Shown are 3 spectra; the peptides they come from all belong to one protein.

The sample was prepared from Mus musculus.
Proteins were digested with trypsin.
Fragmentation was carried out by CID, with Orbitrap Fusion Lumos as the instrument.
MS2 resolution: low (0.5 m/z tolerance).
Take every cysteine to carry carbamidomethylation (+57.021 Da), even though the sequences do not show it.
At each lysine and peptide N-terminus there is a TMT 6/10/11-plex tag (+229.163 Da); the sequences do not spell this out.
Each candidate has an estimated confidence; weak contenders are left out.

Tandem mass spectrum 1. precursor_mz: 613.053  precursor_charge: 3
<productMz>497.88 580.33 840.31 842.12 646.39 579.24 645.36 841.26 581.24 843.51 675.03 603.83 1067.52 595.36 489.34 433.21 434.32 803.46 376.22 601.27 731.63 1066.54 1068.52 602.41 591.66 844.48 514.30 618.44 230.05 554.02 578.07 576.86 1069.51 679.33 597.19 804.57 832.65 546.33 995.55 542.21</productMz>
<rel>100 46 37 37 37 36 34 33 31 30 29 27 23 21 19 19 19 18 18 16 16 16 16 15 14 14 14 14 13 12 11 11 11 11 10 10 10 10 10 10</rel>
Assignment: YKEDLQILK
Reliability: 0.95
Annotated peaks:
376.22	y1
489.34	y2
843.51	y5
497.88	b4++
618.44	b6++
675.03	b7++
731.63	b8++
844.48	y5 isotope

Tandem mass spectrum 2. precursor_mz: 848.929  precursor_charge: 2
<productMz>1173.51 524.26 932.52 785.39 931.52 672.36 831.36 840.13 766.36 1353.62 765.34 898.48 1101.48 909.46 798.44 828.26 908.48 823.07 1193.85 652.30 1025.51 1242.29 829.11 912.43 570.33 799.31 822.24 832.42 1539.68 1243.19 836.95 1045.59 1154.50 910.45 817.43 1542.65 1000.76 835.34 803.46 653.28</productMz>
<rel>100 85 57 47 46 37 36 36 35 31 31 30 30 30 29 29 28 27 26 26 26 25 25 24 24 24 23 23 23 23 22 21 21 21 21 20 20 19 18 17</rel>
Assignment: NAQEILCDSVYR
Reliability: 0.99
Annotated peaks:
524.26	y4
799.31	y6
912.43	y7
1025.51	y8
1154.50	y9
1353.62	y11
672.36	b4
785.39	b5
898.48	b6
1173.51	b8
840.13	precursor-H2O++

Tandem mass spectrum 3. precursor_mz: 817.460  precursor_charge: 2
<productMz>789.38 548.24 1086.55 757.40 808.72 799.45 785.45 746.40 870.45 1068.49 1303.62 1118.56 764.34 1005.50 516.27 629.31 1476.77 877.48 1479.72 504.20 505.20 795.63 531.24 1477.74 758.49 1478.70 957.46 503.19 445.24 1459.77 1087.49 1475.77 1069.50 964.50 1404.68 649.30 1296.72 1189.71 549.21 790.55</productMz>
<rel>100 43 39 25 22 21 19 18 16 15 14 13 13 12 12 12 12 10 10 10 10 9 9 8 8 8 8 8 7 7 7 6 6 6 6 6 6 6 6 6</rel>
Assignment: TNALQISEPLYR
Reliability: 0.99
Annotated peaks:
548.24	y4
764.34	y6
877.48	y7
1005.50	y8
503.19	y8++
1118.56	y9
1189.71	y10
1303.62	y11
445.24	b2
516.27	b3
629.31	b4
757.40	b5
870.45	b6
957.46	b7
1086.55	b8
1296.72	b10
1459.77	b11
531.24	y4-NH3
746.40	y6-H2O
1068.49	b8-H2O
808.72	precursor-H2O++
549.21	y4 isotope
758.49	b5 isotope
1087.49	b8 isotope

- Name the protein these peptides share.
  Nebulin (Neb, A0A571BF58).